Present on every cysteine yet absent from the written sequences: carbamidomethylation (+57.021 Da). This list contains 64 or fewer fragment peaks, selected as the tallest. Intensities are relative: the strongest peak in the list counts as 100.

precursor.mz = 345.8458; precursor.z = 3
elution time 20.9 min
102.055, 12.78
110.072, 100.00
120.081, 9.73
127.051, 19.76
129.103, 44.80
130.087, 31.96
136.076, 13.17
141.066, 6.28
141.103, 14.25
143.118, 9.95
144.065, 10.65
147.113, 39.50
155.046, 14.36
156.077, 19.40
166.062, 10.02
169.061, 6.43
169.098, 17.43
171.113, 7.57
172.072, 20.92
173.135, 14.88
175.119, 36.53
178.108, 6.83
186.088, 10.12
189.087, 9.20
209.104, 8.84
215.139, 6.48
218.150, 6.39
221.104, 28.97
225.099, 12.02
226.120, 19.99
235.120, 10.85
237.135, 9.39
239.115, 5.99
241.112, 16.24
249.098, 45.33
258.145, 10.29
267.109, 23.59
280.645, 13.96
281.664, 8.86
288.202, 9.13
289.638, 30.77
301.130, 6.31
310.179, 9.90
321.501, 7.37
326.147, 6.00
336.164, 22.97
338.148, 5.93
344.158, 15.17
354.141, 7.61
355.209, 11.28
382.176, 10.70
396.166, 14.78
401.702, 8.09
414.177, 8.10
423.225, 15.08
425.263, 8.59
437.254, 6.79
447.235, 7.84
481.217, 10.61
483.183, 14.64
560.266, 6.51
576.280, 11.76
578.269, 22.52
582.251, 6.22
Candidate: HSEEVVHAK
Reliability: firm
Monoisotopic mass: 1034.5145 Da | Matched intensity: 31% | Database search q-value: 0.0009 | Protein match: Pericentriolar material 1 protein (PCM1, Q8AV28) | Order taken from the database: H1-S2
Fragment matches:
102.055  imm(E)
110.072  imm(H)
129.103  y1-H2O
130.087  y1-NH3
147.113  y1
178.108  y3²⁺
218.150  y2
225.099  b2
326.147  a3
354.141  b3
355.209  y3
437.254  y4-NH3
483.183  b4
582.251  b5

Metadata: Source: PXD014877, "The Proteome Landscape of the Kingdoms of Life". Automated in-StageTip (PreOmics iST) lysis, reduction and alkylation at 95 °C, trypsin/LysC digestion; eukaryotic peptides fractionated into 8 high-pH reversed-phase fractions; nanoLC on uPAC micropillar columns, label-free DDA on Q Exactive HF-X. Digest: trypsin. The fragments were produced by HCD.